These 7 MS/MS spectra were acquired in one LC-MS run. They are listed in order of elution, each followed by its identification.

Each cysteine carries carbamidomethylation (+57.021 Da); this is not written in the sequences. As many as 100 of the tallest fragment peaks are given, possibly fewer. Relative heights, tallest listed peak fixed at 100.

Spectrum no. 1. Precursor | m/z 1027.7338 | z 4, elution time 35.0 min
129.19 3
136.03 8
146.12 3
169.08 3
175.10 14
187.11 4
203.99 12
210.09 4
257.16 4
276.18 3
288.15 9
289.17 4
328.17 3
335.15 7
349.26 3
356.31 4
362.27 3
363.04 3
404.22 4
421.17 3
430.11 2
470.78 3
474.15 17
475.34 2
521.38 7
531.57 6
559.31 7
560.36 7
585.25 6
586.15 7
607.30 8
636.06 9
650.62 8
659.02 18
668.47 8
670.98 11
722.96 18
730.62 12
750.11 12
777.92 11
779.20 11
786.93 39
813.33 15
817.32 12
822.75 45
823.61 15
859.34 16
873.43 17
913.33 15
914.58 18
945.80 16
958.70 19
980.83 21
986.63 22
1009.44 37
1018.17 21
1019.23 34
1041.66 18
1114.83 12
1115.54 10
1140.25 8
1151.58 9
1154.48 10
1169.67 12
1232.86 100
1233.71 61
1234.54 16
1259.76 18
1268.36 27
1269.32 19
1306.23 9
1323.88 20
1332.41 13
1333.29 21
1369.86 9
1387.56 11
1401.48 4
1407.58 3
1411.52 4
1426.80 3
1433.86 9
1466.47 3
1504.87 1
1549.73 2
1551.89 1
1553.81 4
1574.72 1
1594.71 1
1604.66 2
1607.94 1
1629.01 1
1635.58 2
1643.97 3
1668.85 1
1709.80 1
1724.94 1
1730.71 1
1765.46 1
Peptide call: GNYAQNHQQQFQQAPSQPHQYEQQQQQQQQWLR
Estimated probability: 85%
Other possibilities: GNYAQNHQQQFQQAPSQPHQYQQQQQQQQQWLR picked at isotope +1 - 10%
Calculated monoisotopic mass: 4106.8869 Da
Precursor error: +4.7 ppm
From protein: RNA helicase (AT9943_LOCUS14471, A0A7G2EV33)
Organism: Arabidopsis thaliana
Observed mass: 4106.906 Da
Explained peaks (first sequence):
m/z 175.10: y1 +R
m/z 288.15: y2 +L
m/z 474.15: y3 +W
m/z 730.62: y5 +QQ
m/z 430.11: y6^2 +Q
m/z 986.63: y7 +Q
m/z 1114.83: y8 +Q
m/z 750.11: y11^2 +QQQ
m/z 980.83: y23^3
m/z 1154.48: y27^3
m/z 335.15: b3 +GNY
m/z 913.33: b8
m/z 521.38: b9^2 +Q
m/z 1169.67: b10 +Q
m/z 659.02: b11^2 +F
m/z 722.96: b12^2 +Q
m/z 786.93: b13^2 +Q
m/z 1643.97: b14 +A
m/z 914.58: b16^2 +PS
m/z 1369.86: b23^2
m/z 1433.86: b24^2 +Q
m/z 1259.76: y20-H2O^2
m/z 1323.88: y21-H2O^2
m/z 1151.58: b10-H2O
m/z 1426.80: b12-H2O
m/z 1018.17: b18-H2O^2
m/z 822.75: y19^3 or b14^2
m/z 1041.66: b9 or b26^3
m/z 136.03: imm Y
m/z 475.34: y3 M+1

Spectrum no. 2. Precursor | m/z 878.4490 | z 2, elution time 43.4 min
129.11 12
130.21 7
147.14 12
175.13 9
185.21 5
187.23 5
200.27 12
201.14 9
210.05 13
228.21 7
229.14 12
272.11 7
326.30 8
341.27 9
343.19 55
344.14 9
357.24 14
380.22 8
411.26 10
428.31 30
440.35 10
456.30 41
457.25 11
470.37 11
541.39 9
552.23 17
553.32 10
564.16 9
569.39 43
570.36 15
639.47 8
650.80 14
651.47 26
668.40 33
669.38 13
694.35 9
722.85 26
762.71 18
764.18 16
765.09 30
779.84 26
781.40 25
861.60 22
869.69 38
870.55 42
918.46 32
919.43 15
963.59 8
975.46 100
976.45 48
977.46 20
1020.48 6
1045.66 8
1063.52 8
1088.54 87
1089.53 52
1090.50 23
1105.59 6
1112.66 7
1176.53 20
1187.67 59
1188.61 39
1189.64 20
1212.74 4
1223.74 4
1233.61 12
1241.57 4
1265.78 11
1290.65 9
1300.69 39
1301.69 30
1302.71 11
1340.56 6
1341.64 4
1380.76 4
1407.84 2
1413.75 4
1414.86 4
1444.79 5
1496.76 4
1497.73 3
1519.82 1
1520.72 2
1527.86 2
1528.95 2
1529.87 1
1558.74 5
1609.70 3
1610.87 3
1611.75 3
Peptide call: VENILVIGHSCCGGIK
Estimated probability: 99%
Other possibilities: -
Calculated monoisotopic mass: 1754.8808 Da
Precursor error: +1.5 ppm
Observed mass: 1754.883 Da
Explained peaks:
m/z 147.14: y1 +K
m/z 694.35: y6
m/z 781.40: y7 +S
m/z 918.46: y8 +H
m/z 975.46: y9 +G
m/z 1088.54: y10 +I
m/z 1187.67: y11 +V
m/z 1300.69: y12 +L
m/z 650.80: y12^2
m/z 1413.75: y13 +I
m/z 1527.86: y14 +N
m/z 229.14: b2 +VE
m/z 343.19: b3 +N
m/z 456.30: b4 +I
m/z 569.39: b5 +L
m/z 668.40: b6 +V
m/z 1496.76: b14
m/z 1609.70: b15 +I
m/z 129.11: y1-H2O
m/z 357.24: y4-NH3
m/z 326.30: b3-NH3
m/z 552.23: b5-NH3
m/z 651.47: b6-NH3
m/z 1045.66: b10-NH3
m/z 428.31: a4
m/z 541.39: a5
m/z 869.69: precursor-H2O^2
m/z 457.25: b4 M+1
m/z 570.36: b5 M+1
m/z 669.38: b6 M+1
m/z 919.43: y8 M+1
m/z 976.45: y9 M+1
m/z 1089.53: y10 M+1
m/z 1188.61: y11 M+1
m/z 1301.69: y12 M+1
m/z 1497.73: b14 M+1
m/z 1528.95: y14 M+1

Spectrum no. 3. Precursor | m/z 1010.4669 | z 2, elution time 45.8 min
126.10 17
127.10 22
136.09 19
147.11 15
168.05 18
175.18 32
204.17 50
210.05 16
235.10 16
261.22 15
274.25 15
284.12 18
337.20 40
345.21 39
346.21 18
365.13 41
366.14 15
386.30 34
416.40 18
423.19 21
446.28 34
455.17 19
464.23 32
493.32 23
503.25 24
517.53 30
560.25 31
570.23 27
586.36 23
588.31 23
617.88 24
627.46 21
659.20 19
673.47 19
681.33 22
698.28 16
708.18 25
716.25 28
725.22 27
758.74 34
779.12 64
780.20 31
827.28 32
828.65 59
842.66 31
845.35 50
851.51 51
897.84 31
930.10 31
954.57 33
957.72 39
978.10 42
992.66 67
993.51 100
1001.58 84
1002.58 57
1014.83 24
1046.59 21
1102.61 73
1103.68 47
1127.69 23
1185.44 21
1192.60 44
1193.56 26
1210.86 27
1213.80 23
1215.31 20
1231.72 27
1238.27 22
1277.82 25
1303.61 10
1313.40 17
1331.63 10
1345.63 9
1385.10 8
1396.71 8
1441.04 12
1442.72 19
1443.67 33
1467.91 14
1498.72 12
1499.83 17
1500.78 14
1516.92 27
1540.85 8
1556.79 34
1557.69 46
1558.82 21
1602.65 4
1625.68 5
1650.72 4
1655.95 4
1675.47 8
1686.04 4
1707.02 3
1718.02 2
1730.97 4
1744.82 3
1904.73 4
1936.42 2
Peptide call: SGGYVGGPNEGGGGGGGWATAVR
Estimated probability: 99%
Other possibilities: -
Calculated monoisotopic mass: 2018.9195 Da
Precursor error: -0.1 ppm
From protein: BTB/POZ domain-containing protein At1g30440 (At1g30440, Q9S9Q9)
Organism: Arabidopsis thaliana
Observed mass: 2018.919 Da
Explained peaks:
m/z 175.18: y1 +R
m/z 274.25: y2 +V
m/z 345.21: y3 +A
m/z 446.28: y4 +T
m/z 1102.61: y13
m/z 1231.72: y14 +E
m/z 1345.63: y15 +N
m/z 673.47: y15^2
m/z 1442.72: y16 +P
m/z 1499.83: y17 +G
m/z 1556.79: y18 +G
m/z 779.12: y18^2
m/z 1655.95: y19 +V
m/z 828.65: y19^2
m/z 365.13: b4
m/z 464.23: b5 +V
m/z 127.10: b2-H2O
m/z 503.25: b6-H2O
m/z 560.25: b7-H2O
m/z 1185.44: b15-H2O
m/z 1557.69: b19-NH3
m/z 337.20: a4
m/z 493.32: a6
m/z 1001.58: precursor-H2O^2
m/z 136.09: imm Y
m/z 1103.68: y13 M+1
m/z 1500.78: y17 M+1
m/z 1558.82: b19-NH3 M+1

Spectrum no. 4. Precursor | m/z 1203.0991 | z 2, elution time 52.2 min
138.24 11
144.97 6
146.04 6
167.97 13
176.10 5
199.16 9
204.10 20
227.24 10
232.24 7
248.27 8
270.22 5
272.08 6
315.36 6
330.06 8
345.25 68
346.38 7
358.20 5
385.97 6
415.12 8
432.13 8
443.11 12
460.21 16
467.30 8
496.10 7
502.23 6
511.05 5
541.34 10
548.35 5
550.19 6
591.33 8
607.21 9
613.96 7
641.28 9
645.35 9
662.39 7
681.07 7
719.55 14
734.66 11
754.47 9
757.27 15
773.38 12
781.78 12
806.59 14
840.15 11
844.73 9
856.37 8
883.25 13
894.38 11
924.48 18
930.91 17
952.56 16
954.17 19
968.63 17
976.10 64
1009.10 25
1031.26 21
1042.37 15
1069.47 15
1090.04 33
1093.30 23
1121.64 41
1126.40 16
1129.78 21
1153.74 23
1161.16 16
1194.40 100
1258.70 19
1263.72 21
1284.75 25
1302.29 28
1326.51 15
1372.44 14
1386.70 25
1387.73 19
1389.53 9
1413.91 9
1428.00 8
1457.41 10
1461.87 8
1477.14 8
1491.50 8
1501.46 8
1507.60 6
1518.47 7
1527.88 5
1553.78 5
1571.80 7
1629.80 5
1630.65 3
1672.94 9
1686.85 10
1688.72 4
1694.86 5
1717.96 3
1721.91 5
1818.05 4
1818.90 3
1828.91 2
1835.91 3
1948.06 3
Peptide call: IIIDTYGGWGAHGGGAFSGKDPTK
Estimated probability: 99%
Other possibilities: -
Calculated monoisotopic mass: 2404.1812 Da
Precursor error: +1.0 ppm
Observed mass: 2404.184 Da
Explained peaks:
m/z 248.27: y2 +TK
m/z 345.25: y3 +P
m/z 460.21: y4 +D
m/z 645.35: y6 +GK
m/z 1121.64: y12
m/z 1258.70: y13 +H
m/z 1386.70: y15 +GA
m/z 1629.80: y17 +GW
m/z 1686.85: y18 +G
m/z 976.10: y20^2 +TY
m/z 1090.04: y22^2 +ID
m/z 227.24: b2 +II
m/z 1284.75: b12
m/z 1818.05: b19
m/z 1031.26: b21^2 +KD
m/z 806.59: y17-H2O^2
m/z 199.16: a2
m/z 719.55: b6 or b15-H2O^2
m/z 1194.40: precursor-H2O^2
m/z 1387.73: y15 M+1
m/z 1630.65: y17 M+1
m/z 1818.90: b19 M+1

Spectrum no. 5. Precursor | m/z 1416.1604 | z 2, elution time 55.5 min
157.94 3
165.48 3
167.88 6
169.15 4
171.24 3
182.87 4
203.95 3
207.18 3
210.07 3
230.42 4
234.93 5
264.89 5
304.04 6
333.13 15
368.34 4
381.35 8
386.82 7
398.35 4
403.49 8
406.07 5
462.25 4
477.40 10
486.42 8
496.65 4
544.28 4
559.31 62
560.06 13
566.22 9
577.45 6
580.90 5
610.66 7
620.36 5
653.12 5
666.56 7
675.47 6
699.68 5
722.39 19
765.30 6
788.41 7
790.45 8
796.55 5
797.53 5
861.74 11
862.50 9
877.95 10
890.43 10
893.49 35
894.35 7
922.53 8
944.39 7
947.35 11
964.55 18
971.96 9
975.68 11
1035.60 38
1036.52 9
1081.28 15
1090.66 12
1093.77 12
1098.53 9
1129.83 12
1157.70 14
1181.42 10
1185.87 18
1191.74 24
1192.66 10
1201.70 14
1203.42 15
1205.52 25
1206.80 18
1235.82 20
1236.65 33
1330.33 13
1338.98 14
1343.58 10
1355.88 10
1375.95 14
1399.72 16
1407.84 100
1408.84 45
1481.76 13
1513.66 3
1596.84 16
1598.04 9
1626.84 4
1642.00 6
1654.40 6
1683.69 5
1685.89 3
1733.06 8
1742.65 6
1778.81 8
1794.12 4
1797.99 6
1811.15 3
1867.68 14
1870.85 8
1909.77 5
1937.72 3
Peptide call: VGGTNHSHATQDLYDSIAAGNYPEWK
Estimated probability: 99%
Other possibilities: -
Calculated monoisotopic mass: 2830.2947 Da
Precursor error: +4.1 ppm
Observed mass: 2830.306 Da
Explained peaks:
m/z 333.13: y2 +WK
m/z 462.25: y3 +E
m/z 559.31: y4 +P
m/z 722.39: y5 +Y
m/z 893.49: y7 +GN
m/z 964.55: y8 +A
m/z 1035.60: y9 +A
m/z 1235.82: y11 +SI
m/z 1513.66: y13 +YD
m/z 1626.84: y14 +L
m/z 566.22: b6
m/z 790.45: b8 +SH
m/z 1090.66: b11 +ATQ
m/z 1205.52: b12 +D
m/z 1481.76: b14 +LY
m/z 1596.84: b15 +D
m/z 1683.69: b16 +S
m/z 1185.87: b23^2
m/z 947.35: y8-NH3
m/z 1081.28: y19-H2O^2
m/z 944.39: b10-H2O
m/z 1778.81: b17-H2O
m/z 894.35: y7 M+1
m/z 1036.52: y9 M+1
m/z 1598.04: b15 M+1

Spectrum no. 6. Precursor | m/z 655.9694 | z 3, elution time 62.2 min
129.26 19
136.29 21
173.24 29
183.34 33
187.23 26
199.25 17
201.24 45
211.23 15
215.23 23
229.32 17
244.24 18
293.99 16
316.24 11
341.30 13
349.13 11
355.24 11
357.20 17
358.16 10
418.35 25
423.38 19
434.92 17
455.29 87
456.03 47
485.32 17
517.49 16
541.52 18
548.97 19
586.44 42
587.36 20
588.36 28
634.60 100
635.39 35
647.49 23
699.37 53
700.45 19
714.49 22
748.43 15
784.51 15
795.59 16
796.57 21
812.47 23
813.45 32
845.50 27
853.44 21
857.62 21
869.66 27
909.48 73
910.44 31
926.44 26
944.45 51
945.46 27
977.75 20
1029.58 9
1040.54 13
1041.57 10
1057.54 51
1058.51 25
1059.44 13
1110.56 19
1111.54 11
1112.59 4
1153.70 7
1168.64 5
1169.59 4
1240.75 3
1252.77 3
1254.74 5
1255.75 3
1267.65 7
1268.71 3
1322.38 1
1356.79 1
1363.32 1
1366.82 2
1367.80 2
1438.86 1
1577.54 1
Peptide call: DLSLCHSMIPLGSCTM(+15.99)K
Estimated probability: 99%
Other possibilities: -
Calculated monoisotopic mass: 1964.8828 Da
Precursor error: +1.8 ppm
Observed mass: 1964.886 Da
Explained peaks:
m/z 699.37: y6
m/z 812.47: y7 +L
m/z 909.48: y8 +P
m/z 455.29: y8^2
m/z 1153.70: y10 +MI
m/z 1240.75: y11 +S
m/z 869.66: y15^2
m/z 229.32: b2 +DL
m/z 316.24: b3 +S
m/z 215.23: b4^2 +L
m/z 813.45: b7 +CHS
m/z 944.45: b8 +M
m/z 1057.54: b9 +I
m/z 1267.65: b11 +PL
m/z 634.60: b11^2
m/z 129.26: y1-H2O
m/z 211.23: b2-H2O
m/z 201.24: a2
m/z 700.45: y6 M+1
m/z 945.46: b8 M+1
m/z 1058.51: b9 M+1
m/z 1268.71: b11 M+1

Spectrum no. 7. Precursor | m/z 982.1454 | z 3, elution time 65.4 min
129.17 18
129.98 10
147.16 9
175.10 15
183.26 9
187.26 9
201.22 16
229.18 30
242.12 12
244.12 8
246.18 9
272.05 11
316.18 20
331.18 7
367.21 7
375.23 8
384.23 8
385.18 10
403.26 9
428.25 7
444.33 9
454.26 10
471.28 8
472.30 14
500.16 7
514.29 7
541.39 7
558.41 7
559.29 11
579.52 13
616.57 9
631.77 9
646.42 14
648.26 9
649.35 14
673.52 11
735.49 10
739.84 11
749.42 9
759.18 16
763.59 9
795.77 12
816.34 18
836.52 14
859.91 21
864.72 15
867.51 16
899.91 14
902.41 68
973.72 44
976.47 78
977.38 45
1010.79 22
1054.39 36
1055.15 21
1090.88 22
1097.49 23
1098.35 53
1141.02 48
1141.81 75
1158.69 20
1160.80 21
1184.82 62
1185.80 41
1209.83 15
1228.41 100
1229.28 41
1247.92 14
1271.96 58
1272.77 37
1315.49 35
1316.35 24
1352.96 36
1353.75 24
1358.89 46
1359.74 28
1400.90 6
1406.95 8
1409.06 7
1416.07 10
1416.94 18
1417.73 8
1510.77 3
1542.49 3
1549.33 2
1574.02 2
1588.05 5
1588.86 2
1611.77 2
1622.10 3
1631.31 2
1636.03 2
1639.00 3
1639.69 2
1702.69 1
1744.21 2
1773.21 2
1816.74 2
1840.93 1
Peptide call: IDSSSSSSSSDSTSLGIREPVYEVVEVK
Estimated probability: 98%
Other possibilities: -
Calculated monoisotopic mass: 2943.4197 Da
Precursor error: -1.8 ppm
From protein: Magnesium transporter MRS2-11, chloroplastic (MRS2-11, Q058N4)
Organism: Arabidopsis thaliana
Observed mass: 2943.414 Da
Explained peaks:
m/z 147.16: y1 +K
m/z 246.18: y2 +V
m/z 375.23: y3 +E
m/z 759.18: y13^2
m/z 1010.79: y18^2
m/z 1054.39: y19^2 +S
m/z 1097.49: y20^2 +S
m/z 1141.02: y21^2 +S
m/z 1184.82: y22^2 +S
m/z 1271.96: y24^2 +SS
m/z 1358.89: y26^2 +SS
m/z 1416.07: y27^2 +D
m/z 229.18: b2 +ID
m/z 316.18: b3 +S
m/z 403.26: b4 +S
m/z 129.17: y1-H2O
m/z 385.18: b4-H2O
m/z 472.30: b5-H2O
m/z 559.29: b6-H2O
m/z 649.35: b14-H2O^2
m/z 201.22: a2
m/z 1228.41: b13 or y23^2
m/z 1315.49: b14 or y25^2
m/z 976.47: precursor-H2O^3

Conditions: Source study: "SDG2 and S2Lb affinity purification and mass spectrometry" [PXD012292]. Organism(s): Arabidopsis thaliana. Anti-GFP or anti-MYC trap immunoprecipitation from 10-day-old seedlings in modified RIPA buffer; single SDS-PAGE gel slice, in-gel trypsin/LysC digestion; nanoLC C18 100-min gradient on Orbitrap Fusion, HCD MS/MS in ion trap. The sample: material: seedlings; time: 10 days old. enzyme=trypsin. Instrument = Orbitrap Fusion. Low-resolution MS/MS; allow 0.5 m/z on fragment masses.